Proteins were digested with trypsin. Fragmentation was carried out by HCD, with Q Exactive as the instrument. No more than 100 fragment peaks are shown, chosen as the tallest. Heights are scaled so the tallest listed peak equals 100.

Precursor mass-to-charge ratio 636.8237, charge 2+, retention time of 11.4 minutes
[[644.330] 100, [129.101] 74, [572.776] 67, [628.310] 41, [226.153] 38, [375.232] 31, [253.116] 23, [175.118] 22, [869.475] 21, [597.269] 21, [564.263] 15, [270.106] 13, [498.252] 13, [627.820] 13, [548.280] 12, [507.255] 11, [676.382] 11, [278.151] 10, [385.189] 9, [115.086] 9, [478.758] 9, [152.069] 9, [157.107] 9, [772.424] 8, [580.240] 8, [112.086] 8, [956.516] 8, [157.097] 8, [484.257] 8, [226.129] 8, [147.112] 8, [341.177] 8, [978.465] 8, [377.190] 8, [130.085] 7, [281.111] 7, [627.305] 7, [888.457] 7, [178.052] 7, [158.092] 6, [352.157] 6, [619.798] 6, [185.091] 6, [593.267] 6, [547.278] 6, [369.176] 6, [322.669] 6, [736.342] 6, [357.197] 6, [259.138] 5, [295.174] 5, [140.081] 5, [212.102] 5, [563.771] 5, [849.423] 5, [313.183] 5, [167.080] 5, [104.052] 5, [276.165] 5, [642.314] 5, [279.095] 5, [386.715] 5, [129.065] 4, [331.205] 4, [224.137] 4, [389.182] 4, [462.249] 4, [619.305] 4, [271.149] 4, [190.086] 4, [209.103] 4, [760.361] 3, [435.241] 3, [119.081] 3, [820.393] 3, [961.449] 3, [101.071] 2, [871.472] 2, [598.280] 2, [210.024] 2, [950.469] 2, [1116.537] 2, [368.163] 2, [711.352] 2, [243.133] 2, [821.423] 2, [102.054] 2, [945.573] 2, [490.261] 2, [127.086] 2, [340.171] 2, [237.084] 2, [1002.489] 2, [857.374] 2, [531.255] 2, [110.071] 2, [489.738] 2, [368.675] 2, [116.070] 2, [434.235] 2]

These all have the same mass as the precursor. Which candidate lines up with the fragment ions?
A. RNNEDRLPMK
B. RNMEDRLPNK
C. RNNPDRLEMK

Best fit: C
Matched b and y ions per candidate: 9 for A, 6 for B and 12 for C.

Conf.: confident, 99%
Peak annotations: 129.10 -> y1-H2O | 628.31 -> parent-NH3++ | 597.27 -> b5 | 498.25 -> b8++ | 627.82 -> parent-H2O++ | 676.38 -> y5 | 278.15 -> y2 | 385.19 -> b3 | 580.24 -> b5-NH3 | 112.09 -> immonium R-NH3 | 147.11 -> y1 | 978.47 -> b8-NH3 | 377.19 -> b6++ | 130.09 -> y1-NH3 | 888.46 -> y7 | 736.34 -> b6-NH3 | 357.20 -> a3 | 563.77 -> b9++ | 849.42 -> b7-NH3 | 104.05 -> immonium M | 389.18 -> y3-H2O | 271.15 -> b2 | 1116.54 -> y9 | 368.16 -> b3-NH3 | 102.05 -> immonium E | 1002.49 -> y8 | 489.74 -> b8-NH3++ | 368.68 -> b6-NH3++